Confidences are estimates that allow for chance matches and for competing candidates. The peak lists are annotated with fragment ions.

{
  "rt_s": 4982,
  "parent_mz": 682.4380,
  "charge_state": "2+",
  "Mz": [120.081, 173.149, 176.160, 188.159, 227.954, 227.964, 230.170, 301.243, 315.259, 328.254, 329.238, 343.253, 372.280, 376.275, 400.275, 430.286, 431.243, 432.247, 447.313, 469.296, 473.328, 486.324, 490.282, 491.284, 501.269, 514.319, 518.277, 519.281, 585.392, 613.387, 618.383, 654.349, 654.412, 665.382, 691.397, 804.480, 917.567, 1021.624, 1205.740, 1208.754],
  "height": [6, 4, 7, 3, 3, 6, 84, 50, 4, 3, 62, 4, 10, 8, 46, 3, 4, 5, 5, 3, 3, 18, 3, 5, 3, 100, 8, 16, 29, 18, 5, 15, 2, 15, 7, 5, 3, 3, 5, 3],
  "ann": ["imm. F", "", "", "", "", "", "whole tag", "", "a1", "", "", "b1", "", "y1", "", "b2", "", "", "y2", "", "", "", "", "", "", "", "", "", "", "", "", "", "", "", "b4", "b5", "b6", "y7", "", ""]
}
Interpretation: [TMT6plex]-LSFNLLAK[TMT6plex]
Probability: 90%
Modified residues: a TMT 6/10/11-plex tag on the N-terminus and a TMT 6/10/11-plex tag on K8
Molecular formula: C59[13C]8H112N12[15N]2O15
Calculated mass: 1362.8641 Da
Mass error: -1.9 ppm
Bond coverage: 6 of 7
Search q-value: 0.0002
Measured neutral mass: 1362.861 Da
Residues the ladder does not order: F3-N4

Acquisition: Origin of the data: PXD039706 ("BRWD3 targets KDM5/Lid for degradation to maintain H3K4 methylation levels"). The sample originates from Drosophila melanogaster. Experimental condition: material: embryos; time: 18-24 h after egg laying; extract: anti-HA immunoprecipitation; mixed conditions: BRWD3-HA IP and Oregon-R control IP, 3 replicates each. Peptides were generated by digestion with trypsin. The instrument in this experiment was Orbitrap Fusion; ions were fragmented by HCD.